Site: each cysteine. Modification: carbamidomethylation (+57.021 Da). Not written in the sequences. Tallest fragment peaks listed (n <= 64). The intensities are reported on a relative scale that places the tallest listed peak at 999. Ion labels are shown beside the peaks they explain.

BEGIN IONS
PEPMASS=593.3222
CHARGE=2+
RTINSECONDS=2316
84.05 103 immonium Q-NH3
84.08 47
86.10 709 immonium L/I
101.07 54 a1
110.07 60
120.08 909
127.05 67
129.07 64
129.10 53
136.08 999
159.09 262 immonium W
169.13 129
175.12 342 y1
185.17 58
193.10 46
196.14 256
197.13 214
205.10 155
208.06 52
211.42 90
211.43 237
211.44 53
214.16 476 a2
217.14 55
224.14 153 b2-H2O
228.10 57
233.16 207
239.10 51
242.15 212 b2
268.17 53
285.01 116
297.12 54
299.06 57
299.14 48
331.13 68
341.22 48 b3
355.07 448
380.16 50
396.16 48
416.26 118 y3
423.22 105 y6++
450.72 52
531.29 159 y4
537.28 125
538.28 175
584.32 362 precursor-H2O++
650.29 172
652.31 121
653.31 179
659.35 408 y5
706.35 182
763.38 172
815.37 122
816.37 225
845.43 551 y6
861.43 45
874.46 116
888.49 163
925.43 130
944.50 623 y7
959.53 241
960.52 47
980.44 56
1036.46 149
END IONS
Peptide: QIVWQDQIR (confidence 0.99)
Calculated monoisotopic mass: 1184.6302 Da
Precursor error: -0.3 ppm
Bond coverage: 6 of 8
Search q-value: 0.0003
Precursor neutral mass: 1184.630 Da
Order not fixed by the main ion series: Q1-I2, Q7-I8

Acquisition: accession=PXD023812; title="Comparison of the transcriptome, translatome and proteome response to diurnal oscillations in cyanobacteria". Sample organism: Synechocystis sp. PCC 6803 substr. GT-I. Bead-beating lysis in 8 M urea/TEAB, DTT/CAA reduction-alkylation, Lys-C then trypsin digestion, C18 Sep-Pak cleanup; nanoLC on 50 cm C18 column, 90 min gradient, Q Exactive HF data-dependent Top 8 acquisition. Experimental condition: strain: PCC 6803 substrain GT-I; material: cells; medium: BG-11; setting: turbidostat photobioreactor, artificial day-night light regime, 7% CO2. The digesting enzyme was trypsin. MS2 spectra: HCD, acquired on Q Exactive HF.